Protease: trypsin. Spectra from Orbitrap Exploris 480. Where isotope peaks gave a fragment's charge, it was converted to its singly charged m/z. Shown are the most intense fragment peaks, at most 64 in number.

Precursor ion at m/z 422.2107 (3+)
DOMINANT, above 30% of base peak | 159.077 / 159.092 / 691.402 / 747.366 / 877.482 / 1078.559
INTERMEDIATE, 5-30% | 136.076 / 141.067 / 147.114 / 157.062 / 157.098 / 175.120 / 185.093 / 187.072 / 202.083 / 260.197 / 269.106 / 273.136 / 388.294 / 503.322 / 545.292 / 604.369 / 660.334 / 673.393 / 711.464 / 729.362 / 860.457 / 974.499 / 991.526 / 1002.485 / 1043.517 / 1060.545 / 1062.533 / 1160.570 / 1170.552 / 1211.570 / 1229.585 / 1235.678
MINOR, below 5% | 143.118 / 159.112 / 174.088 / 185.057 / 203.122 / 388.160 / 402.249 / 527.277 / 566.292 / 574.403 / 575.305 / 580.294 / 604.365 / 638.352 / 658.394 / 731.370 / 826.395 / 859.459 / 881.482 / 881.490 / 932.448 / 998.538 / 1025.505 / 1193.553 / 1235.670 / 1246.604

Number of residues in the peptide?
Its length is 11 residues.

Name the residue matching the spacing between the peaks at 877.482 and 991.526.
The observed gap, 114.044, agrees with the residue mass of asparagine (N), 114.043.

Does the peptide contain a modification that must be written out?
No modification to report.

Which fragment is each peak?
147.114 is y1 +K; 260.197 is y2 +L; 388.294 is y3 +K; 503.322 is y4 +D; 604.365 is y5 +T; 691.402 is y6 +S; 877.482 is y7 +W; 991.526 is y8 +N; 1078.559 is y9 +S; 575.305 is y10 2+ +A; 187.072 is b2 +DA; 673.393 is y6-H2O; 860.457 is y7-NH3; 974.499 is y8-NH3; 1060.545 is y9-H2O; 566.292 is y10-H2O 2+; 159.077 is a2; 174.088 is internal SN-CO; 202.083 is internal SN; 159.092 is imm(W)

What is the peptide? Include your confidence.
DASNWSTDKLK
Certainty: near certain

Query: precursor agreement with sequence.
The computed m/z is 422.2105; the error is therefore +0.6 ppm.

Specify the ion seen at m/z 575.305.
That peak, m/z 575.305, is y10 2+: the last 10 residues (ASNWSTDKLK), charge 2+.